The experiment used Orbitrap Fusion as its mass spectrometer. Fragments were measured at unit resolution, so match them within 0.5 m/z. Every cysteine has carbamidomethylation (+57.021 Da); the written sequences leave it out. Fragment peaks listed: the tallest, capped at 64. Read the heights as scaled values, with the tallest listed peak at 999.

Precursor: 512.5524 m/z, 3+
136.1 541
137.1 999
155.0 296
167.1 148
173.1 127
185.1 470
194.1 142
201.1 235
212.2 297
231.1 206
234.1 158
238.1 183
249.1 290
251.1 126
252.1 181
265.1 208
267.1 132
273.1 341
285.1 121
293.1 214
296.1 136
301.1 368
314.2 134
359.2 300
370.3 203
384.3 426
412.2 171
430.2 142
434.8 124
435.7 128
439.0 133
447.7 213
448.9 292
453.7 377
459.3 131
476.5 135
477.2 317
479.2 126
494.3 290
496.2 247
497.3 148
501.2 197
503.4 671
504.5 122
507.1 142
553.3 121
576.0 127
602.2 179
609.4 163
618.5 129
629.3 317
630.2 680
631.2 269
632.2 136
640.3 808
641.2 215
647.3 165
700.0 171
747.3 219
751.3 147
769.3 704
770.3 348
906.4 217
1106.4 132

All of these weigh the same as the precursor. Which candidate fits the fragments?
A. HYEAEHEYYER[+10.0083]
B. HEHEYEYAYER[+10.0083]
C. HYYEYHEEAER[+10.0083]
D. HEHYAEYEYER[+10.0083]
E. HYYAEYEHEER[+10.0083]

Choose A, HYEAEHEYYER[+10.0083].

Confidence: high
Peak assignments:
* 640.3 = y4
* 769.3 = y5
* 630.2 = b5
* 136.1 = imm. Y
* 185.1 = y1
* 384.3 = b6^2
* 453.7 = y6^2
* 301.1 = b2
* 770.3 = y5 M+1
* 273.1 = a2
* 477.2 = y3
* 448.9 = b7^2
* 631.2 = b5 M+1
* 906.4 = y6
* 641.2 = y4 M+1
* 501.2 = b4
* 412.2 = b3-H2O
* 700.0 = y10^2
* 609.4 = y9-H2O^2
* 167.1 = y1-H2O
* 751.3 = y5-H2O
* 430.2 = b3
* 296.1 = y2-H2O
* 314.2 = y2
* 1106.4 = y8
* 618.5 = y9^2
* 251.1 = b4^2